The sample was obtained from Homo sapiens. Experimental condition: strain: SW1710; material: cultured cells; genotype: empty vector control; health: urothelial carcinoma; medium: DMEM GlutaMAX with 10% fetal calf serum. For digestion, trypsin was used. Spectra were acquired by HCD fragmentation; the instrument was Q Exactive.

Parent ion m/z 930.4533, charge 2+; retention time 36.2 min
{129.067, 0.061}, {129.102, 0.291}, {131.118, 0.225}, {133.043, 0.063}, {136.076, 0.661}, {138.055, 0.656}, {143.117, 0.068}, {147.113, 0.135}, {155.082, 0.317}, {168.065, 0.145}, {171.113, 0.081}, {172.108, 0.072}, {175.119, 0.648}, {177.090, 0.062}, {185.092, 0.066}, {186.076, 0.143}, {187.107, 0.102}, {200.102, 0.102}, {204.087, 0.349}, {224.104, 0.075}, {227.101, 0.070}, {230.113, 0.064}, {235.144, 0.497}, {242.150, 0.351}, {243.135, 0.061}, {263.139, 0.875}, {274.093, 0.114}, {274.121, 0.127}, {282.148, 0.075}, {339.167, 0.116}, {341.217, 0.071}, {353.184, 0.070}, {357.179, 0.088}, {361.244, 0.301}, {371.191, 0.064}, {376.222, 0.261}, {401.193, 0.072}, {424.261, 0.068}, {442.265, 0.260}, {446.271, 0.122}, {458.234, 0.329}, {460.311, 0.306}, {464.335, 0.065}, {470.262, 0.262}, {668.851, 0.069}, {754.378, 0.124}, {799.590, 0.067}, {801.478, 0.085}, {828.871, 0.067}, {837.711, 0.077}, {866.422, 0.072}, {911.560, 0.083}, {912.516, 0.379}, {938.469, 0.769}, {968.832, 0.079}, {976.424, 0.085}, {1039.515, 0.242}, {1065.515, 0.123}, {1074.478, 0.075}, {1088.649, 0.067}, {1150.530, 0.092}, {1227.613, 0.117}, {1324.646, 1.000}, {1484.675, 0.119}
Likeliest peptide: YVLC[Carbamidomethyl]PSTTPSPAQPADR - high, 99%
Modified residues: carbamidomethylation on C4
Precursor error: +2.0 ppm
Explained intensity: 47%
Bond coverage: 8 of 16
Species: Homo sapiens
Precursor neutral mass: 1858.892 Da
Stretches of unproven order: Y1-V2, P5-T7, P9-S10, P11-Q13, P14-D16
Peak identities: 175.12 (y1), 458.23 (y4), 754.38 (y7), 938.47 (y9), 1039.52 (y10), 1324.65 (y13), 1484.68 (y14), 263.14 (b2), 376.22 (b3), 235.14 (a2), 172.11 (AQ-28 internal), 185.09 (PS internal), 200.10 (AQ internal), 274.12 (LC[Carbamidomethyl] internal), 353.18 (PSPA internal), 133.04 (C(cam) immonium), 136.08 (Y immonium)